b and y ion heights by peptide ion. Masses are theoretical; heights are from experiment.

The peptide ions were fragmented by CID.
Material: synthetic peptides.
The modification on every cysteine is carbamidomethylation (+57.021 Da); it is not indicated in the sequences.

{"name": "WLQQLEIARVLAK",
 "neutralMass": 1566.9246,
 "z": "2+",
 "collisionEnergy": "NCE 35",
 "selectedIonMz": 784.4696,
 "mz": [300.171, 329.224, 331.234, 428.229, 430.302, 450.287, 506.829, 556.288, 569.822, 586.404, 619.356, 634.888, 657.441, 669.372, 675.898, 691.430, 711.417, 770.525, 798.414, 899.567, 911.499, 982.536, 1012.651, 1138.637, 1140.710, 1237.705, 1268.769, 1350.789, 1421.826],
 "i": [249, 58, 146, 121, 242, 23, 122, 180, 286, 492, 622, 1000, 532, 354, 168, 740, 323, 835, 89, 972, 272, 164, 554, 260, 386, 184, 429, 734, 479],
 "ann": ["b2", "y6++", "y3", "b3", "y4", "y8++", "y9++", "b4", "b9++", "y5", "b10++", "y11++", "y6", "b5", "b11++", "y12++", "b12++", "y7", "b6", "y8", "b7", "b8", "y9", "b9", "y10", "b10", "y11", "b11", "b12"]}

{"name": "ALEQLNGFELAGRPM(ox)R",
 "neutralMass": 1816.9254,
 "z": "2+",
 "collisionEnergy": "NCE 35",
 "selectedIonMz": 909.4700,
 "mz": [314.171, 322.154, 419.207, 442.230, 473.250, 555.314, 575.295, 575.308, 632.317, 632.330, 669.357, 703.367, 726.378, 748.896, 752.888, 816.451, 817.409, 822.414, 873.446, 873.951, 945.493, 1002.489, 1115.573, 1149.583, 1186.610, 1399.733, 1643.821],
 "i": [16, 10, 197, 55, 76, 144, 192, 192, 299, 299, 58, 184, 90, 70, 1000, 714, 402, 250, 389, 389, 37, 312, 51, 41, 87, 606, 141],
 "ann": ["b3", "y2", "y3", "b4", "y8++", "b5", "y10++", "y4", "y11++", "y5", "b6", "y6", "b7", "b14++", "y13++", "y7", "y14++", "b15++", "b8", "y15++", "y8", "b9", "b10", "y10", "b11", "b13", "b15"]}

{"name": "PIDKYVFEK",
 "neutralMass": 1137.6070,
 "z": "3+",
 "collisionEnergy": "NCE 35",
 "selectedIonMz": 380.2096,
 "mz": [147.113, 211.144, 212.116, 227.637, 261.650, 276.155, 309.168, 326.171, 343.181, 358.703, 407.229, 423.224, 432.237, 454.266, 464.742, 496.758, 521.284, 522.292, 617.329, 685.356, 716.398, 813.451, 863.466, 928.477],
 "i": [132, 128, 31, 38, 47, 51, 206, 153, 265, 240, 227, 746, 54, 237, 944, 135, 1000, 551, 57, 165, 37, 15, 20, 16],
 "ann": ["y1", "b2", "y3++", "b4++", "y4++", "y2", "b5++", "b3", "y5++", "b6++", "y6++", "y3", "b7++", "b4", "y7++", "b8++", "y8++", "y4", "b5", "y5", "b6", "y6", "b7", "y7"]}

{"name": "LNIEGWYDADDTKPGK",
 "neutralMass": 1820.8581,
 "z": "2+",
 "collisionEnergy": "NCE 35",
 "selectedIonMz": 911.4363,
 "mz": [301.187, 341.218, 416.214, 429.282, 470.261, 473.727, 527.282, 530.330, 555.259, 645.357, 648.299, 676.810, 713.362, 741.331, 760.384, 761.346, 797.873, 831.421, 838.384, 854.894, 876.425, 946.448, 991.452, 1062.489, 1109.511, 1177.516, 1292.543, 1295.590, 1352.612, 1393.591, 1481.654, 1521.686, 1594.738, 1618.738, 1675.760, 1708.781],
 "i": [430, 53, 17, 62, 102, 20, 32, 427, 51, 269, 16, 142, 206, 248, 219, 68, 586, 604, 69, 114, 183, 515, 188, 86, 1000, 207, 438, 240, 822, 176, 242, 471, 53, 16, 29, 1],
 "ann": ["y3", "b3", "y8++", "y4", "b4", "y9++", "b5", "y5", "y10++", "y6", "y11++", "y12++", "b6", "y13++", "y7", "b13++", "y14++", "y8", "b15++", "y15++", "b7", "y9", "b8", "b9", "y10", "b10", "b11", "y11", "y12", "b12", "y13", "b13", "y14", "b14", "b15", "y15"]}

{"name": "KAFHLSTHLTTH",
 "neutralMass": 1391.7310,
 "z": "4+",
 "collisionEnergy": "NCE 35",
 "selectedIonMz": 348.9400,
 "mz": [203.443, 242.637, 262.482, 299.179, 308.168, 342.695, 345.863, 347.208, 355.185, 358.172, 393.219, 455.243, 461.748, 471.256, 484.267, 518.290, 523.773, 568.814, 597.307, 597.351, 608.315, 619.338, 684.383, 709.363, 785.430, 796.395, 909.479],
 "i": [6, 2, 5, 223, 3, 2, 2, 6, 106, 514, 68, 1000, 484, 346, 133, 11, 145, 8, 17, 17, 45, 1, 2, 15, 2, 11, 1],
 "ann": ["y5+++", "b4++", "b7+++", "b5++", "b8+++", "b6++", "b9+++", "b3", "y6++", "y3", "b7++", "y8++", "b8++", "y4", "b4", "b9++", "y9++", "b10++", "y10++", "b5", "y5", "b11++", "b6", "y6", "b7", "y7", "y8"]}

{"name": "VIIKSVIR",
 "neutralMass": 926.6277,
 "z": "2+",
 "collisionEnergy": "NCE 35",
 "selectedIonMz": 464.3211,
 "mz": [175.119, 213.160, 271.189, 288.203, 301.703, 326.244, 358.245, 377.265, 387.271, 414.787, 454.339, 474.303, 541.371, 602.398, 640.439, 715.482, 753.523, 828.567],
 "i": [70, 348, 13, 29, 72, 62, 625, 2, 79, 272, 40, 777, 31, 691, 10, 1000, 46, 16],
 "ann": ["y1", "b2", "b5++", "y2", "y5++", "b3", "y6++", "b7++", "y3", "y7++", "b4", "y4", "b5", "y5", "b6", "y6", "b7", "y7"]}

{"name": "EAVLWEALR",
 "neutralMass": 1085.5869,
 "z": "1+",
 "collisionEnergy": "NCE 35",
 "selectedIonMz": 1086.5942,
 "mz": [359.240, 413.239, 488.283, 599.319, 674.362, 728.361, 787.446, 799.398, 886.515, 912.483, 957.552],
 "i": [231, 43, 50, 103, 95, 126, 110, 159, 78, 74, 1000],
 "ann": ["y3", "b4", "y4", "b5", "y5", "b6", "y6", "b7", "y7", "b8", "y8"]}

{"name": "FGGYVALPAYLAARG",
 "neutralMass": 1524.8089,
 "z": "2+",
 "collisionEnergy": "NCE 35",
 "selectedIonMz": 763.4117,
 "mz": [232.140, 262.119, 303.178, 361.203, 374.215, 409.730, 425.182, 466.272, 487.299, 524.250, 551.324, 595.287, 632.856, 650.362, 661.367, 708.372, 721.399, 725.896, 805.424, 818.452, 876.461, 931.536, 1002.573, 1039.525, 1101.641, 1152.609, 1223.646, 1264.705, 1294.683, 1321.726, 1378.748],
 "i": [3, 12, 8, 3, 26, 1, 43, 1, 28, 107, 10, 129, 5, 23, 4, 453, 14, 45, 7, 1000, 13, 271, 463, 20, 153, 24, 13, 3, 8, 2, 1],
 "ann": ["y2", "b3", "y3", "y7++", "y4", "y8++", "b4", "y9++", "y5", "b5", "y11++", "b6", "y12++", "y6", "y13++", "b7", "y7", "b14++", "b8", "y8", "b9", "y9", "y10", "b10", "y11", "b11", "b12", "y12", "b13", "y13", "y14"]}

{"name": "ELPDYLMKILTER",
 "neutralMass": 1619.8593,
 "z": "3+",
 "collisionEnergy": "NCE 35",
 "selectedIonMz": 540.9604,
 "mz": [152.584, 175.119, 203.108, 243.134, 304.162, 316.192, 340.187, 405.209, 502.302, 518.293, 552.294, 583.834, 608.836, 618.277, 631.377, 641.347, 659.360, 689.874, 723.881, 731.361, 746.416, 759.472, 862.401, 890.513, 990.496, 1103.581, 1216.665, 1281.687],
 "i": [1, 5, 5, 46, 28, 22, 1, 252, 2, 221, 3, 23, 6, 1, 54, 107, 1, 1000, 1, 1, 2, 1, 2, 1, 1, 1, 1, 1],
 "ann": ["y2++", "y1", "y3++", "b2", "y2", "y5++", "b3", "y3", "y8++", "y4", "b9++", "y9++", "b10++", "b5", "y5", "y10++", "b11++", "y11++", "b12++", "b6", "y12++", "y6", "b7", "y7", "b8", "b9", "b10", "y10"]}

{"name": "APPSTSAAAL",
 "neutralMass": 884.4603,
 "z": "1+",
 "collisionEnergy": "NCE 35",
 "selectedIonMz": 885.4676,
 "mz": [266.150, 274.176, 345.213, 353.182, 432.245, 454.230, 533.293, 541.262, 612.299, 620.325, 683.336, 717.378, 754.373, 814.430],
 "i": [4, 1, 1, 9, 3, 29, 26, 63, 243, 7, 607, 156, 1000, 98],
 "ann": ["b3", "y3", "y4", "b4", "y5", "b5", "y6", "b6", "b7", "y7", "b8", "y8", "b9", "y9"]}